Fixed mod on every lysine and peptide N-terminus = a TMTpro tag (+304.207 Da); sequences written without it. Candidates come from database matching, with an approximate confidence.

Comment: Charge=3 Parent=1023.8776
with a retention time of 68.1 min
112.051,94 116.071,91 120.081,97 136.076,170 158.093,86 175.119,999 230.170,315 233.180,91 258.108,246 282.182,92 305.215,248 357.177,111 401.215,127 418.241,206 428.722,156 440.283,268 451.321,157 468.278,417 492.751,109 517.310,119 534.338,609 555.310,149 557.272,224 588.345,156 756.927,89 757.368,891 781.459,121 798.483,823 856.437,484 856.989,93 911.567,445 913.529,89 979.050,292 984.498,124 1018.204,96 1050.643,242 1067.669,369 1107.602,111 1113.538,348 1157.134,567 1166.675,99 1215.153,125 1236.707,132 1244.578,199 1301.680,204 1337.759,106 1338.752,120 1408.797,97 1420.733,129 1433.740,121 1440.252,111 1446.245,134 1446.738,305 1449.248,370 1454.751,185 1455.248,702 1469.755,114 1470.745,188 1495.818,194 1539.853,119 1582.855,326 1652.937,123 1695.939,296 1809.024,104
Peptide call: YSSDVQEMILSSATADRIPIAVSGVR
How sure: 99%
Chemical formula: C126[13C]7H222N34[15N]2O44S
Monoisotopic mass: 3068.6137 Da
Mass error: -0.9 ppm
Taxon: Homo sapiens
Precursor neutral mass: 3068.611 Da
Matched peaks: Imm-Y = 136.076 | y1-NH3+ = 158.093 | y1+ = 175.119 | int. QE = 258.108 | int. PIA = 282.182 | tag ion = 305.215 | int. VQE = 357.177 | y4-NH3+ = 401.215 | y4+ = 418.241 | a1+ = 440.283 | b1+ = 468.278 | y5+ = 517.310 | y10++ = 534.338 | b2+ = 555.310 | y6+ = 588.345 | y15++ = 756.927 | b4+ = 757.368 | y8-NH3+ = 781.459 | y8+ = 798.483 | b5+ = 856.437 | y17++ = 856.989 | y9+ = 911.567 | y18++ = 913.529 | y19++ = 979.050 | b6+ = 984.498 | prec-NH3+++ = 1018.204 | y10-NH3+ = 1050.643 | y10+ = 1067.669 | y21++ = 1107.602 | b7+ = 1113.538 | y22++ = 1157.134 | y12-NH3+ = 1236.707 | b8+ = 1244.578 | y25++ = 1301.680 | y13-NH3+ = 1337.759 | y13-NH3+ iso1 = 1338.752 | y14-NH3+ = 1408.797 | b10+ = 1470.745 | y15-NH3+ = 1495.818 | y16-NH3+ = 1582.855 | y17-NH3+ = 1695.939 | y18-NH3+ = 1809.024

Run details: Sample organism: Homo sapiens. Experimental condition: strain: LNCaP; material: nuclear lysate. Proteolytic enzyme: trypsin. Instrument used: Orbitrap Exploris 480. Fragmentation used: HCD.